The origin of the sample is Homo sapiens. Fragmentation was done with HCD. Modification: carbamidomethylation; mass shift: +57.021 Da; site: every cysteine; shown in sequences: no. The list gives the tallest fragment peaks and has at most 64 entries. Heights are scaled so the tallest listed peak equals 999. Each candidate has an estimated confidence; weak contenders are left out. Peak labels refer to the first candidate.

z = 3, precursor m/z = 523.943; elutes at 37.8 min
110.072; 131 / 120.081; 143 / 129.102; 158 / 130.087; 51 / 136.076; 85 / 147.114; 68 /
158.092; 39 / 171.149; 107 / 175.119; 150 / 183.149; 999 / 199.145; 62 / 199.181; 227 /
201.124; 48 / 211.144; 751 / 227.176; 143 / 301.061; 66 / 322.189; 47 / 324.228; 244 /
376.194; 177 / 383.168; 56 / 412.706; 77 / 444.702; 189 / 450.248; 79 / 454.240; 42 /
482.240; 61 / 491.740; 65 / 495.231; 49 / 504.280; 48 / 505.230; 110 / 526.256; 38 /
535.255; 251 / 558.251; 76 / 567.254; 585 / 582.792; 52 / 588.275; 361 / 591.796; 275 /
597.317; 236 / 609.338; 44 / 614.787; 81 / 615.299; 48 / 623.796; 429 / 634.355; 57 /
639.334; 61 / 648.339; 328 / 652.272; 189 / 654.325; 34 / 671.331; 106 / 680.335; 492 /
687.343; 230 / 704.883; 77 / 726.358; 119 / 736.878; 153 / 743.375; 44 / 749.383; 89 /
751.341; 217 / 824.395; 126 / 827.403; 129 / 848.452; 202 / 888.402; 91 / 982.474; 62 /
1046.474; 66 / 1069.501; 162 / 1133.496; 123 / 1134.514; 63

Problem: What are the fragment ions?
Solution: y1 175.119; y4 376.194; y6 652.272; y7 751.341; y8 888.402; y8++ 444.702; y9++ 495.231; y10 1046.474; y11 1133.496; y11++ 567.254; y12++ 623.796; y13++ 680.335; y14++ 736.878; b2 211.144; b3 324.228; y1-NH3 158.092; y6-CH4SO 588.275; y7-CH4SO 687.343; y8-CH4SO++ 412.706; y10-CH4SO 982.474; y11-CH4SO 1069.501; y11-CH4SO++ 535.255; y11-H2O++ 558.251; y12-CH4SO++ 591.796; y12-H2O++ 614.787; y13-CH4SO++ 648.339; y13-H2O++ 671.331; y14-CH4SO++ 704.883; a2 183.149; internal-LL-CO 199.181; internal-LS 201.124; internal-LL 227.176; internal-SGTH 383.168; immonium H 110.072

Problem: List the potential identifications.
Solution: PLLLSGTHVM[Oxidation]EGSGR
P(correct): 99%
Other candidates: none in contention

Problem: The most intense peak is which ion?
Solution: That's a2 at m/z 183.149, in other words the first 2 residues (PL), charge 1+, minus CO.

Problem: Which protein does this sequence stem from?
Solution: Plasma membrane calcium-transporting ATPase 1 (ATP2B1, P20020), residues 258 to 272.

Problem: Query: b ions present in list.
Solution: b2 and b3.

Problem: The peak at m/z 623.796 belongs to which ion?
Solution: The m/z 623.796 peak is y12++, meaning the last 12 residues (LSGTHVMEGSGR), charge 2+.